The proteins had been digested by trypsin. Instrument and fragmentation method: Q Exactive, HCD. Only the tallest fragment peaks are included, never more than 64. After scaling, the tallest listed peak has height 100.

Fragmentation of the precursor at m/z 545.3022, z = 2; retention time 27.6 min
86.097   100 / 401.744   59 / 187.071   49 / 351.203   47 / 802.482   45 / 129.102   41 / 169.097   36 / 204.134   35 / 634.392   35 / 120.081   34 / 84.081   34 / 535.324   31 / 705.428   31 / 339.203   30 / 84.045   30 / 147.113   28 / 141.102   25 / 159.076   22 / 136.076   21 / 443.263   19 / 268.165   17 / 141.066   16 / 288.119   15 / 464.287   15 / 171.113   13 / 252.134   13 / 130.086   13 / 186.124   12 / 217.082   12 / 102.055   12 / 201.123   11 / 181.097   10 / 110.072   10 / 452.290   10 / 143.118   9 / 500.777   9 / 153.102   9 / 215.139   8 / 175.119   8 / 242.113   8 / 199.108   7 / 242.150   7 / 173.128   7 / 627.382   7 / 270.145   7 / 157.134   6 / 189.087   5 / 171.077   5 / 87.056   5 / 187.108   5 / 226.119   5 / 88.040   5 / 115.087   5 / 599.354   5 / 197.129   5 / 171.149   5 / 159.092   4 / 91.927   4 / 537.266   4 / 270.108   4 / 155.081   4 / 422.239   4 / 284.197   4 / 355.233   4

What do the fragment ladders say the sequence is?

The 2+ precursor at m/z 545.3022 corresponds to a neutral mass of 1088.590 Da.

y ions read from the C-terminal end; the starting point is water plus a proton (19.018):
y1 147.113: +128.095 = K
y2 204.134: +57.021 = G
y3 351.203: +147.069 = F
y4 464.287: +113.084 = L/I
y5 535.324: +71.037 = A
y6 634.392: +99.068 = V
y7 705.428: +71.036 = A
y8 802.482: +97.054 = P
Between the last y ion and the whole peptide (MH+): 287.12 = tentatively T + W, order unknown

b series, read from the N-terminus, starting from a proton (1.007):
b 187.071: +186.064 = tentatively W, or A + D, or E + G, order unknown
b 288.119: +101.048 = T

These singly charged ions give only part of the sequence: [186.064 Da]TPAVALFGK. Read L as L or I.

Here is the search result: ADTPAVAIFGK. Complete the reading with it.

- AD: calculated 186.064, observed 186.064
The whole peptide comes to 1088.587 Da, against 1088.590 measured.

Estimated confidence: 99%
Peak annotations:
ion	m/z
K-NH3 immonium	84.081
L/I immonium	86.097
D immonium	88.040
F immonium	120.081
y1-H2O	129.102
y1-NH3	130.086
internal PA-CO	141.102
internal AV-CO	143.118
y1	147.113
a2	159.076
internal PA	169.097
internal AV	171.113
internal TP-H2O	181.097
y2-H2O	186.124
b2	187.071
y2-NH3	187.108
internal DT-CO	189.087
internal TP	199.108
y2	204.134
internal DT	217.082
internal AVA	242.150
internal TPA-H2O	252.134
y5++	268.165
b3-H2O	270.108
internal TPA	270.145
internal VAI	284.197
b3	288.119
internal PAVA	339.203
y3	351.203
internal AVAI	355.233
y8++	401.744
y9-H2O++	443.263
internal PAVAI	452.290
y4	464.287
y10-H2O++	500.777
y5	535.324
b6-H2O	537.266
internal PAVAIF	599.354
y6	634.392
y7	705.428
y8	802.482